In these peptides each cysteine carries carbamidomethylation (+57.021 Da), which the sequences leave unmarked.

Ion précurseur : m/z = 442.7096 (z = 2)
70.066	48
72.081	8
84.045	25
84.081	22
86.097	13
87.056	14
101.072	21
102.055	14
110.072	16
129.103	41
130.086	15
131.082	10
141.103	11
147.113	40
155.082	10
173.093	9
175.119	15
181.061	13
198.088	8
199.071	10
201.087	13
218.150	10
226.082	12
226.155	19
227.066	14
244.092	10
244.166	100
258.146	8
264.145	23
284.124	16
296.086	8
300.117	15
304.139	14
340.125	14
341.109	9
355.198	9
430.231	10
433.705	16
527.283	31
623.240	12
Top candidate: QDNPGEPK
Certainty: 99%
Alternative assignments: nothing close
Modifications: none
Precursor mass error: +1.2 ppm
Matched intensity: 75%
Cleavages seen: 5 of 7
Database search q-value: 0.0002
Measured neutral mass: 883.405 Da
Order not fixed by the main ion series: Q1-D2, G5-E6
Ion assignments: P immonium 70.066; E-H2O immonium 84.045; K-NH3 immonium 84.081; N immonium 87.056; a1 101.072; E immonium 102.055; y1-H2O 129.103; y1-NH3 130.086; y1 147.113; internal PG 155.082; b2-H2O 226.082; y2-H2O 226.155; b2-NH3 227.066; b2 244.092; y2 244.166; y5 2+ 264.145; internal PGE 284.124; b3-H2O 340.125; b3-NH3 341.109; y3-H2O 355.198; y4 430.231; prec-H2O 2+ 433.705; y5 527.283; b6-H2O 623.240

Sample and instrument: Species listed for the study: Caenorhabditis elegans and Homo sapiens. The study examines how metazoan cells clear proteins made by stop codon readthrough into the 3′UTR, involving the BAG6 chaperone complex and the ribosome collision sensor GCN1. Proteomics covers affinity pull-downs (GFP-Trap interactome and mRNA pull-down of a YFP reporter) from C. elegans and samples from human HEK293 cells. The digesting enzyme was trypsin. Which instrument and fragmentation? Q Exactive HF and HCD.